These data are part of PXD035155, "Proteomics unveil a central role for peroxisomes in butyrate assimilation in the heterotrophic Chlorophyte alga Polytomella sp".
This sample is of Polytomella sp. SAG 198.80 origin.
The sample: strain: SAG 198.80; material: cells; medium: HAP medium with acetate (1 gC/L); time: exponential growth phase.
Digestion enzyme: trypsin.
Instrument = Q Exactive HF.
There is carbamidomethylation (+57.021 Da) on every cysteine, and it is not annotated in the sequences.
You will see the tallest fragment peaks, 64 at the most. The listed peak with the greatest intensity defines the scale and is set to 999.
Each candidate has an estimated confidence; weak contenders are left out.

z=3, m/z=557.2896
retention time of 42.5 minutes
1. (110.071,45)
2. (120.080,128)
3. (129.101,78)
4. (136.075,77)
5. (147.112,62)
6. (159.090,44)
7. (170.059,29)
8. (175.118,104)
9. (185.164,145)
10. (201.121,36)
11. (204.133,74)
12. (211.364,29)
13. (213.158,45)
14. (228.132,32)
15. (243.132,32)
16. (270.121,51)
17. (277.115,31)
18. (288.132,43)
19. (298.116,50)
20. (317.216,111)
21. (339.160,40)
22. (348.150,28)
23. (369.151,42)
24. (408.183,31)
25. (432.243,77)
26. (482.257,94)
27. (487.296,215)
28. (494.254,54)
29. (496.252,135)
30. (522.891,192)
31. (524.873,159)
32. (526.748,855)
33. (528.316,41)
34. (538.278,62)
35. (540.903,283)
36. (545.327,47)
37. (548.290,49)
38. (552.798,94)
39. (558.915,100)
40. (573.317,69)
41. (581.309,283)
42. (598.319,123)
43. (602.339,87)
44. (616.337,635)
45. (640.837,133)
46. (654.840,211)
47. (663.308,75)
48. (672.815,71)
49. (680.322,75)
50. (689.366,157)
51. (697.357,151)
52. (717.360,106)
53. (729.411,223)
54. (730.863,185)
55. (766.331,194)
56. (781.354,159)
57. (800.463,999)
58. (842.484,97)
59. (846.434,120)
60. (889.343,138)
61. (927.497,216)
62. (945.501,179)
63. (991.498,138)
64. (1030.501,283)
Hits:
  VILM[+15.9949]DHVDWLDLGK (90%)
Mods: oxidation on M4 | Share of listed intensity explained: 12% | Cleavages seen: 9 of 13 | Neutral mass: 1668.847 Da
Peak labels: 110.071 is imm(H) | 129.101 is y1-H2O | 147.112 is y1 | 159.090 is imm(W) | 185.164 is a2 | 204.133 is y2 | 213.158 is b2 | 317.216 is y3 | 432.243 is y4 | 545.327 is y5 | 672.815 is y11^2 | 846.434 is y7 | 945.501 is y8